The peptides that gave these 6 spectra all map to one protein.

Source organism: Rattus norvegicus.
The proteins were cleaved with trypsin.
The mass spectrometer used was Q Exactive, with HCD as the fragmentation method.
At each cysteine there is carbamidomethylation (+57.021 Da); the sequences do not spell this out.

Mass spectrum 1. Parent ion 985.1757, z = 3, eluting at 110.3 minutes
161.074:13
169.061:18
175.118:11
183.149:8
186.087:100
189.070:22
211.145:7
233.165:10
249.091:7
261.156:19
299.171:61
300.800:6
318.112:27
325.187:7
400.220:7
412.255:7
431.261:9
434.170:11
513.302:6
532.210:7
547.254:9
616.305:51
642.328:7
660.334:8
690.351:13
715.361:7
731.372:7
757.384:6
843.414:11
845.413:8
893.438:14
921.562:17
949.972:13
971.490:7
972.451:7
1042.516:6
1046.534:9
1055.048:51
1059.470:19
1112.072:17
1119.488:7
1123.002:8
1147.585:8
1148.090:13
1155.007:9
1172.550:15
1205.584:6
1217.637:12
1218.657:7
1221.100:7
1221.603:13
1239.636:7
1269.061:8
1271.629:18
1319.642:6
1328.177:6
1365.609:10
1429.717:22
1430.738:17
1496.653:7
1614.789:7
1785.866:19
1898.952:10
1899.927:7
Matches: {"GQILTM[+15.9949]ANPIIGNGGAPDTTARDELGLNK": "99%"}
Identified fragments:
b2-17: 169.061
PI-28 internal: 183.149
b2: 186.087
PI internal: 211.145
TM[+15.9949] internal: 249.091
y2: 261.156
b3: 299.171
NPI internal: 325.187
b4: 412.255
y4: 431.261
TM[+15.9949]AN internal: 434.170
b5: 513.302
b6-18: 642.328
b6: 660.334
y13^2+: 715.361
b7: 731.372
b8: 845.413
y18^2+: 893.438
y19^2+: 949.972
y21-17^2+: 1046.534
y21^2+: 1055.048
y22^2+: 1112.072
y23^2+: 1147.585
y23^2+ isotope: 1148.090
b24^2+: 1205.584
y11: 1217.637
y24^2+: 1221.100
y24^2+ isotope: 1221.603
y25-64^2+: 1239.636
y25^2+: 1271.629
y26-17^2+: 1319.642
y26^2+: 1328.177
y13: 1429.717
y16: 1614.789
y18: 1785.866
y19: 1898.952

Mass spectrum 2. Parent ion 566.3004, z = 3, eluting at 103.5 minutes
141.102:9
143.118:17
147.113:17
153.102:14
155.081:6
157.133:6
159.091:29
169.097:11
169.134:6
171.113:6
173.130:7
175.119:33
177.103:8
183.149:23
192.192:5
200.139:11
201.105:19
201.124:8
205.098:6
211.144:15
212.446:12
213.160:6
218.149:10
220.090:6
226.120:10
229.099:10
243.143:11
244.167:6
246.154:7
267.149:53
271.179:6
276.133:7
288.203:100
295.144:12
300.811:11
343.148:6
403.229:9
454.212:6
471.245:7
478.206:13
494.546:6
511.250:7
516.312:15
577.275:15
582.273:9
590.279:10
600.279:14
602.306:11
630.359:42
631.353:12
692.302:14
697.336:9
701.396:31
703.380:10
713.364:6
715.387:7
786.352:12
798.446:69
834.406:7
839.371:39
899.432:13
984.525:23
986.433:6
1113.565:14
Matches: {"LPMNKEWPANLDLR": "99%"}
Identified fragments:
PA-28 internal: 141.102
immonium W: 159.091
PA internal: 169.097
y1: 175.119
a2: 183.149
PM-28 internal: 201.105
b2: 211.144
PM internal: 229.099
NK internal: 243.143
y2-17: 271.179
y2: 288.203
y3: 403.229
PANLD internal: 511.250
y4: 516.312
PMNKE internal: 600.279
y5: 630.359
y6: 701.396
b6: 713.364
y7: 798.446
y8: 984.525
y9: 1113.565
Probably mixed in: FFFDVGCNK/2 at m/z 567.26, with y1 147.113, b2 295.144, y4 478.206, y5 577.275, y6 692.302, y7 839.371, y8 986.433

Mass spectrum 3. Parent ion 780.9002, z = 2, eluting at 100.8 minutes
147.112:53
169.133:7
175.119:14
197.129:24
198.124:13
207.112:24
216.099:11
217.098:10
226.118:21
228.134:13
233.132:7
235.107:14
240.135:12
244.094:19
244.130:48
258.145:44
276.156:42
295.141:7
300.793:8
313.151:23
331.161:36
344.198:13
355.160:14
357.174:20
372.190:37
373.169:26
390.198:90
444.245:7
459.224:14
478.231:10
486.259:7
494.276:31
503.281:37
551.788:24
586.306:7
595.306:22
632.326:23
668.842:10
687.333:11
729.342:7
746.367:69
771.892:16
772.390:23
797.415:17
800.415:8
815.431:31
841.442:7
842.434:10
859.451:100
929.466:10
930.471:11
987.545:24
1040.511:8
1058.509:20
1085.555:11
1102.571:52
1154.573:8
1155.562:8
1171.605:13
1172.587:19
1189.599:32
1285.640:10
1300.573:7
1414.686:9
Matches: {"[-17.0265]-QLFSDKLNEINEK": "99%"}
Identified fragments:
y1: 147.112
a2: 197.129
b2-18: 207.112
NE-28 internal: 216.099
FS-18 internal: 217.098
LN internal: 228.134
FS internal: 235.107
NE internal: 244.094
DK internal: 244.130
y2-18: 258.145
y2: 276.156
SDK-18 internal: 313.151
SDK internal: 331.161
a3: 344.198
b3-17: 355.160
LNE internal: 357.174
b3: 372.190
y3-17: 373.169
y3: 390.198
SDKL internal: 444.245
b4: 459.224
FSDK internal: 478.231
y4-17: 486.259
y8^2+: 494.276
y4: 503.281
y9^2+: 551.788
b10^2+: 586.306
y10^2+: 595.306
y5: 632.326
y11^2+: 668.842
y6-17: 729.342
y6: 746.367
p-18^2+: 771.892
p-17^2+: 772.390
b7-18: 797.415
b7: 815.431
y7-18: 841.442
y7-17: 842.434
y7: 859.451
b8: 929.466
b8 isotope: 930.471
y8: 987.545
b9-18: 1040.511
b9: 1058.509
y9-17: 1085.555
y9: 1102.571
b10-17: 1154.573
b10: 1171.605
y10-17: 1172.587
y10: 1189.599
b11: 1285.640
b12: 1414.686

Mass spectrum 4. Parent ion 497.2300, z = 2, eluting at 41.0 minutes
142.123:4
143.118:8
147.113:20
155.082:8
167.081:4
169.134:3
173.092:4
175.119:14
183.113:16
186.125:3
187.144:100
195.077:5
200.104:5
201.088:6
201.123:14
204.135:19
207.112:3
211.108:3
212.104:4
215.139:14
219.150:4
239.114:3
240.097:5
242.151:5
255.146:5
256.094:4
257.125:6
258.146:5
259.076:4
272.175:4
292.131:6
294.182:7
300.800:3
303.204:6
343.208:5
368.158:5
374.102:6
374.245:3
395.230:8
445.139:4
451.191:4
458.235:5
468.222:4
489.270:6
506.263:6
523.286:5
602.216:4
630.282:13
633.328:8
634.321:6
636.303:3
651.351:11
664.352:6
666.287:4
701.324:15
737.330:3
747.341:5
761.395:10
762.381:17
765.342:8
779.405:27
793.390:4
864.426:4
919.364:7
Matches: {"EVEM[+15.9949]DAVGK": "99%"}
Identified fragments:
y1: 147.113
y2-18: 186.125
a2: 201.123
y2: 204.135
b2-18: 211.108
y3: 303.204
y4: 374.245
y5: 489.270
b5-18: 602.216
y6: 636.303
y7-18: 747.341
y7: 765.342
y8: 864.426
Probably mixed in: TLQQQTFK/2 at m/z 497.27, with b2 215.139, y2 294.182, y3 395.230, y4 523.286, y5 651.351, y6 779.405

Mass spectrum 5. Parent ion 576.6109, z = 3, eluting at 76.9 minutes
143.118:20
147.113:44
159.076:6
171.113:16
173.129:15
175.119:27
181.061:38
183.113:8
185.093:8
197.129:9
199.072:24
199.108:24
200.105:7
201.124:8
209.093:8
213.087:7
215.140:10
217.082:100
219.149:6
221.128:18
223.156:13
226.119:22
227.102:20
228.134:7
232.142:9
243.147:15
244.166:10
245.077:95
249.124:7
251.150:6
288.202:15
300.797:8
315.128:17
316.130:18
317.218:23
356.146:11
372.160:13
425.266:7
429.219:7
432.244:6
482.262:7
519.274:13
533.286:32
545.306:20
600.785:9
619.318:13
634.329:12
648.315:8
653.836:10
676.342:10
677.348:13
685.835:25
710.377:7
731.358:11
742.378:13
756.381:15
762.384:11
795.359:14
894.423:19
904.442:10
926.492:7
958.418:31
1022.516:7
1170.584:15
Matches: {"DELGLNKYM[+15.9949]ESDGIK": "99%"}
Identified fragments:
y1: 147.113
a2: 217.082
b2: 245.077
y3: 317.218
y4: 432.244
y5: 519.274
y10^2+: 600.785
y6: 648.315
y12-64^2+: 653.836
y12^2+: 685.835
y13-64^2+: 710.377
y7-64: 731.358
y13^2+: 742.378
y7: 795.359
y8-64: 894.423
y8: 958.418
y9-64: 1022.516

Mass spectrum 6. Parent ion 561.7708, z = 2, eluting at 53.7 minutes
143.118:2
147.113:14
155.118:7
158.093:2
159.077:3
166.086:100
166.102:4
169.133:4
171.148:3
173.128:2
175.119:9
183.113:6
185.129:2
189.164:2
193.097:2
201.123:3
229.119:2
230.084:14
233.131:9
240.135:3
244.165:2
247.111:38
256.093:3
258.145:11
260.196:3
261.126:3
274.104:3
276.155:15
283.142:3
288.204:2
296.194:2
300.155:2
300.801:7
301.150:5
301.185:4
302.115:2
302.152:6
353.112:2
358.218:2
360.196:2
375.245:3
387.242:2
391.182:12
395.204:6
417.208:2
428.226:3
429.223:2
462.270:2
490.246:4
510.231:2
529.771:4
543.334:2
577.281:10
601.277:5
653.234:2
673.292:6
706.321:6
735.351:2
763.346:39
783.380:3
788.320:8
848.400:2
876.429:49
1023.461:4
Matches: {"VM[+15.9949]IGESVDEK": "99%"}
Identified fragments:
y1: 147.113
b2-64: 183.113
M[+15.9949]I-28 internal: 233.131
b2: 247.111
GES-18 internal: 256.093
y2-18: 258.145
M[+15.9949]I internal: 261.126
GES internal: 274.104
y2: 276.155
b3-64: 296.194
IGE internal: 300.155
b3: 360.196
y3: 391.182
y4: 490.246
p-64^2+: 529.771
y5: 577.281
y6: 706.321
y7: 763.346
y8: 876.429
y9: 1023.461
Probably mixed in: DGYDYDGYR/2 at m/z 562.22, with y1 175.119, y3 395.204, y4 510.231, y5 673.292, y6 788.320

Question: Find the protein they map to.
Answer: Carbamoyl-phosphate synthase [ammonia], mitochondrial (Cps1, P07756).

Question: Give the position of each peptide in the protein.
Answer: GQILTMANPIIGNGGAPDTTARDELGLNK (91-119), DELGLNKYMESDGIK (113-127), QLFSDKLNEINEK (548-560), LPMNKEWPANLDLR (827-840), EVEMDAVGK (1175-1183), VMIGESVDEK (1282-1291).

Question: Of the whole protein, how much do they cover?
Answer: 6% coverage, from 83 of 1500 residues.